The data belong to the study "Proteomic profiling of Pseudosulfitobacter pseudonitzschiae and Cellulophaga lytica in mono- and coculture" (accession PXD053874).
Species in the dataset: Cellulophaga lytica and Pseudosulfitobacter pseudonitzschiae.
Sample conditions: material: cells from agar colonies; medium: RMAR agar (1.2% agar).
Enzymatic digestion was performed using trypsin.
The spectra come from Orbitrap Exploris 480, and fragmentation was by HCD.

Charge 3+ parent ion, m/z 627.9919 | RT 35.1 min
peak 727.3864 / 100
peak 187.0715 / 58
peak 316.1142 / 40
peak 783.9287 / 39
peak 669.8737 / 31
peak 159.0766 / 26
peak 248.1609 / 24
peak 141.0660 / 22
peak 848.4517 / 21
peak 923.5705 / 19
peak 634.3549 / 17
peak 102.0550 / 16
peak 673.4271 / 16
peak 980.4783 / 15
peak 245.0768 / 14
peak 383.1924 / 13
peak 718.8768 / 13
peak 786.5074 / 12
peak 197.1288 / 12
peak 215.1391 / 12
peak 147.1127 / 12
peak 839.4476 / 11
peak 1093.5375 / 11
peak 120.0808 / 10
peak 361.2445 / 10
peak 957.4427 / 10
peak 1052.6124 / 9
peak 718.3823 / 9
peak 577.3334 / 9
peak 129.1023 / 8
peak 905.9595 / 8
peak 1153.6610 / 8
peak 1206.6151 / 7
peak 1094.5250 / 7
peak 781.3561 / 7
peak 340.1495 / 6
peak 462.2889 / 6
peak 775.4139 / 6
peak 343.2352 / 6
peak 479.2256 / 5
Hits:
#1 ADEIDANTEHLAQLLTK (0.99)
Molecular formula: C80H132N22O30; Theoretical neutral mass: 1880.9480 Da; Precursor mass error: +3.1 ppm; Backbone bonds with an ion: 14 of 16; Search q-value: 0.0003; Peptide ends: one end was not made by the enzyme
Labelled peaks: 147.1127 -> y1, 248.1609 -> y2, 361.2445 -> y3, 673.4271 -> y6, 786.5074 -> y7, 923.5705 -> y8, 462.2889 -> y8++, 1052.6124 -> y9, 1153.6610 -> y10, 577.3334 -> y10++, 634.3549 -> y11++, 669.8737 -> y12++, 727.3864 -> y13++, 783.9287 -> y14++, 848.4517 -> y15++, 905.9595 -> y16++, 187.0715 -> b2, 316.1142 -> b3, 129.1023 -> y1-H2O, 343.2352 -> y3-H2O, 718.3823 -> y13-H2O++, 718.8768 -> y13-NH3++, 775.4139 -> y14-NH3++, 839.4476 -> y15-H2O++, 159.0766 -> a2, 197.1288 -> internal-LT-H2O, 215.1391 -> internal-LT, 245.0768 -> internal-DE, 102.0550 -> imm(E)